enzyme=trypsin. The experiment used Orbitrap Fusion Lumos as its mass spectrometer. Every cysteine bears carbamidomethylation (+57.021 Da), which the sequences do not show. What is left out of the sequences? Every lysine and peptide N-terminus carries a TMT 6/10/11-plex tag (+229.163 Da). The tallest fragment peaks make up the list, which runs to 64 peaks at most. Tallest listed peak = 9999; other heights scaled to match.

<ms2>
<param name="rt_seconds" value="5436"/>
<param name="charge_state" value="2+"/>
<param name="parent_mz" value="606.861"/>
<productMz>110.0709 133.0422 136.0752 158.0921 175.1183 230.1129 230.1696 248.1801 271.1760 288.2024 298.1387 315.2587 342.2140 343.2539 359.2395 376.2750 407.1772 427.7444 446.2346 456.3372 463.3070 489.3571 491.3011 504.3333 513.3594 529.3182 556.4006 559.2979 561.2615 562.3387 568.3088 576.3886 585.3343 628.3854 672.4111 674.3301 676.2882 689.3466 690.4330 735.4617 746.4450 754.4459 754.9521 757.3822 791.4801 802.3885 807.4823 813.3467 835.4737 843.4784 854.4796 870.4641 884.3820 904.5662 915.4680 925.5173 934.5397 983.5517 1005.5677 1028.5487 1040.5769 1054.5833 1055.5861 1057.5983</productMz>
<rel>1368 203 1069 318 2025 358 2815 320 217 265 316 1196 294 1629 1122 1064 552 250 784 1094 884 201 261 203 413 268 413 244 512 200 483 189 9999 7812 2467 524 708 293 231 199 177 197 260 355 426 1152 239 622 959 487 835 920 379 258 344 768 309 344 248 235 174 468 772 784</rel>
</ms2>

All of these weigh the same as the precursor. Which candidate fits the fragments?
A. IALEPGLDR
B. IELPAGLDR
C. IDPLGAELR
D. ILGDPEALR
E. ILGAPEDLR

ILGDPEALR, choice D. Number of matched b and y ions: 3 for A, 3 for B, 5 for C, 12 for D and 8 for E.

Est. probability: 99%
Explained peaks: [(158.0921, "y1-NH3"), (175.1183, "y1"), (230.1696, "tag ion"), (271.1760, "y2-NH3"), (288.2024, "y2"), (298.1387, "internal PEA"), (315.2587, "a1"), (342.2140, "y3-NH3"), (343.2539, "b1"), (359.2395, "y3"), (456.3372, "b2"), (513.3594, "b3"), (568.3088, "y5-NH3"), (585.3343, "y5"), (628.3854, "b4"), (757.3822, "y7"), (854.4796, "b6"), (870.4641, "y8"), (925.5173, "b7")]